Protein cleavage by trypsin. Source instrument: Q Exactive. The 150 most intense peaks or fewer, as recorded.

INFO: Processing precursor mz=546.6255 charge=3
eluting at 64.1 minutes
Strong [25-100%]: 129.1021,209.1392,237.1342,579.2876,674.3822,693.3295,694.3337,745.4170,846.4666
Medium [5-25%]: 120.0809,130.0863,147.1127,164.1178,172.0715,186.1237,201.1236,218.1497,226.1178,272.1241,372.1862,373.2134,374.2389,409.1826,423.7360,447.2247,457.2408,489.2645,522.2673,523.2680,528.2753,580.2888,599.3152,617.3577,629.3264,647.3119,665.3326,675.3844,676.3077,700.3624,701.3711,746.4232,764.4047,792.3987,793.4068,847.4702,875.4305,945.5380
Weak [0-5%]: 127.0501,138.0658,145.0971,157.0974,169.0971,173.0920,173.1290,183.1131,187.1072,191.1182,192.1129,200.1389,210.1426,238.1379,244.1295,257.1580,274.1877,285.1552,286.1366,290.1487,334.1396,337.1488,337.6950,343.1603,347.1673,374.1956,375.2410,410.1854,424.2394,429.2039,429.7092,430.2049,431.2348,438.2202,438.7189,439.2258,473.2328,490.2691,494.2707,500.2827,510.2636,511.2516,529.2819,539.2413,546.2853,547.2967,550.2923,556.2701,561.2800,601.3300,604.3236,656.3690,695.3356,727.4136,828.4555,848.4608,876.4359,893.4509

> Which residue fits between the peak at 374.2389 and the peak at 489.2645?
They sit 115.0256 apart, and that matches aspartate (D) (residue mass 115.0269).

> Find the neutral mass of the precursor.
Computed: 1636.855 Da. Method: (m/z − 1.00728) × 3.

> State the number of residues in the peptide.
Its length is 17 residues.

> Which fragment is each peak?
  129.1021 y1-H2O
  130.0863 y1-NH3
  145.0971 internal TA-CO
  147.1127 y1
  157.0974 internal VG
  172.0715 internal GN
  173.0920 internal TA
  186.1237 internal GK
  200.1389 y2-H2O
  201.1236 y2-NH3
  209.1392 a2
  210.1426 a2 isotope
  218.1497 y2
  237.1342 b2
  238.1379 b2 isotope
  244.1295 internal KD
  257.1580 internal AGK
  272.1241 internal VGD
  285.1552 internal LGN
  286.1366 internal GDL
  290.1487 b6++
  337.6950 y7++
  343.1603 internal GDLG
  347.1673 b7++
  372.1862 internal GNVT
  373.2134 y8++
  374.2389 y4
  375.2410 y4 isotope
  409.1826 b4
  410.1854 b4 isotope
  423.7360 y9++
  424.2394 y9++ isotope
  438.2202 b9-H2O++
  438.7189 b9-H2O++ isotope
  447.2247 b9++
  489.2645 y5
  490.2691 y5 isotope
  494.2707 a5
  511.2516 b11++
  522.2673 b5
  523.2680 b5 isotope
  550.2923 y12-NH3++
  561.2800 b6-H2O
  579.2876 b6
  580.2888 b6 isotope
  617.3577 y6
  656.3690 y7-H2O
  665.3326 a7
  674.3822 y7
  675.3844 y7 isotope
  676.3077 b7-NH3
  693.3295 b7
  694.3337 b7 isotope
  695.3356 b7 2nd isotope
  701.3711 y15++
  727.4136 y8-H2O
  745.4170 y8
  746.4232 y8 isotope
  764.4047 a8
  792.3987 b8
  793.4068 b8 isotope
  828.4555 y9-H2O
  846.4666 y9
  847.4702 y9 isotope
  875.4305 b9-H2O
  876.4359 b9-H2O isotope
  893.4509 b9
  945.5380 y10

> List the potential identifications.
HVGDLGNVTAGKDGVAK (confident, 99%)

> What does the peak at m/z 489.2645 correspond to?
m/z 489.2645: y5, the last 5 residues (DGVAK), charge 1+.